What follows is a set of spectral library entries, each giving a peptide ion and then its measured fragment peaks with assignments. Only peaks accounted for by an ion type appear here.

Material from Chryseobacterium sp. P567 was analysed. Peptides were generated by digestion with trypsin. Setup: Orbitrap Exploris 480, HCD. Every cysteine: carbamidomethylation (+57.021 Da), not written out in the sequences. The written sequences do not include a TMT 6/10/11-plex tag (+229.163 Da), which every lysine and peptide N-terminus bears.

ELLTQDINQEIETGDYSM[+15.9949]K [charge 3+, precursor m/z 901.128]
{929.514, 100} b6
{230.170, 86} whole tag
{376.276, 45} y1
{1042.598, 41} b7
{585.380, 40} b3
{814.492, 39} b5
{881.456, 37} y6-CH4SO
{686.431, 28} b4
{546.346, 24} y3-CH4SO
{1111.545, 24} y8-CH4SO
{1156.641, 23} b8
{472.298, 22} b2
{136.076, 22} imm. Y
{610.341, 22} y3
{945.450, 18} y6
{982.506, 16} y7-CH4SO
{709.409, 16} y4-CH4SO
{372.152, 16} int(NQE)
{1175.544, 14} y8
{773.406, 14} y4
{1046.502, 13} y7
{824.438, 13} y5-CH4SO
{345.140, 11} int(TQD)
{459.312, 11} y2-CH4SO
{359.213, 10} b1
{1288.626, 10} y9
{523.311, 10} y2
{1224.627, 9} y9-CH4SO
{288.119, 9} int(ETG)
{274.104, 8} int(TGD)
{1413.738, 7} b10
Confidence in the match: 0.99

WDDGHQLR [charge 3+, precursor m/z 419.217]
{110.071, 100} imm. H
{416.261, 61} y3
{646.302, 45} b3
{703.324, 41} b4
{531.276, 30} b2
{175.119, 27} y1
{277.164, 26} y4 2+
{288.203, 21} y2
{305.674, 15} y5 2+
{230.170, 14} whole tag
{399.234, 13} y3-NH3
{195.087, 11} int(GH)
{553.320, 10} y4
{158.092, 10} y1-NH3
{840.391, 10} b5
{167.093, 8} int(GH-CO)
{610.341, 7} y5
{398.250, 7} y3-H2O
{159.091, 5} imm. W
{297.161, 5} y5-NH3 2+
{413.543, 5} p-NH3 3+
{363.188, 5} y6 2+
{725.368, 4} y6
{413.214, 4} p-H2O 3+
{484.724, 4} b6 2+
{271.176, 3} y2-NH3
{214.155, 3} int(QL-CO)
{388.254, 3} a1
{112.087, 3} imm. R-NH3
{266.124, 3} int(HQ)
{323.146, 2} int(GHQ)
{675.329, 2} a4
{812.389, 2} a5
{628.293, 2} b3-H2O
{823.372, 2} y7-NH3
{242.150, 2} int(QL)
{354.675, 2} y6-NH3 2+
{685.313, 1} b4-H2O
{593.315, 1} y5-NH3
{157.108, 1} y1-H2O
{536.293, 1} y4-NH3
{411.694, 1} b5-H2O 2+
{310.114, 1} int(DGH)
Confidence in the match: 0.99

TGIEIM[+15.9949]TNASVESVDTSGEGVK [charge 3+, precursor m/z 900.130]
{376.276, 100} y1
{532.365, 69} y3
{743.450, 66} b5
{1021.535, 58} y8
{630.366, 53} b4
{718.430, 50} y5
{805.461, 49} y6
{230.170, 42} whole tag
{890.485, 39} b6
{906.509, 32} y7
{475.343, 24} y2
{661.408, 20} y4
{1004.506, 18} y8-NH3
{1176.611, 17} b9
{1105.574, 16} b8
{501.321, 16} b3
{1263.642, 16} b10
{991.531, 15} b7
{1207.633, 15} y10
{1336.680, 13} y11
{1245.636, 11} b10-H2O
{1003.523, 11} y8-H2O
{1120.600, 11} y9
{826.487, 11} b6-CH4SO
{797.407, 11} y14 2+
{503.256, 9} int(IEIM[+15.9949])
{1112.613, 8} b9-CH4SO
{1318.658, 7} y11-H2O
{787.444, 7} y6-H2O
{1362.714, 7} b11
Confidence in the match: 0.99

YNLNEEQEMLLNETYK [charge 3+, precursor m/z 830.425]
{992.486, 100} b6
{883.471, 98} y5
{640.386, 93} y3
{863.444, 87} b5
{539.339, 85} y2
{376.275, 76} y1
{1249.588, 73} b8
{258.108, 67} int(EQ)
{734.402, 64} b4
{620.360, 50} b3
{769.428, 46} y4
{996.555, 46} y6
{230.170, 39} whole tag
{1380.628, 35} b9
{1120.545, 34} b7
{507.276, 30} b2
{240.098, 27} int(EQ-H2O)
{866.445, 25} y5-NH3
{136.076, 24} imm. Y
{241.082, 23} int(EE-H2O)
{244.093, 19} int(NE)
{979.530, 19} y6-NH3
{751.418, 18} y4-H2O
{369.140, 16} int(EEQ-H2O)
{387.151, 13} int(EEQ)
{228.134, 12} int(NL)
{1493.709, 11} b10
{975.461, 11} b6-NH3
{964.492, 10} a6
{835.447, 9} a5
{393.233, 9} b1
{199.180, 8} int(LL-CO)
{217.137, 8} int(ML-CO)
{259.092, 8} int(EE)
{1092.621, 7} y7-NH3
{1232.568, 7} b8-NH3
{357.176, 7} int(LNE)
{226.082, 7} int(NE-H2O)
{230.113, 7} int(EQ-CO)
{592.367, 7} a3
{389.148, 6} int(QEM)
{1221.595, 6} a8
{1363.604, 6} b9-NH3
{1240.675, 6} y8
{846.417, 6} b5-NH3
{261.090, 5} int(EM)
{216.098, 5} int(NE-CO)
{974.470, 5} b6-H2O
{245.131, 5} int(ML)
{978.548, 5} y6-H2O
{233.095, 4} int(EM-CO)
{1231.575, 4} b8-H2O
{227.175, 4} int(LL)
Confidence in the match: 0.99

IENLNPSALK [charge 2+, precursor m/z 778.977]
{230.170, 100} whole tag
{744.481, 68} y5
{813.465, 53} b5
{376.276, 51} y1
{770.462, 32} p-NH3 2+
{586.339, 31} b3
{699.424, 23} b4
{343.254, 23} b1
{472.297, 23} b2
{858.523, 21} y6
{315.259, 17} a1
{1214.693, 17} y9
{489.360, 16} y2
{671.429, 14} a4
{1068.589, 12} b8
{769.968, 12} p-H2O 2+
{785.470, 11} a5
{1181.665, 10} b9
{560.398, 10} y3
{1085.649, 10} y8
{971.608, 8} y7
{997.552, 6} b7
{647.430, 5} y4
{558.346, 5} a3
{444.303, 5} a2
{1040.596, 3} a8
{841.504, 3} y6-NH3
{1050.580, 2} b8-H2O
{1197.670, 2} y9-NH3
{726.471, 2} y5-H2O
{796.442, 2} b5-NH3
Confidence in the match: 0.99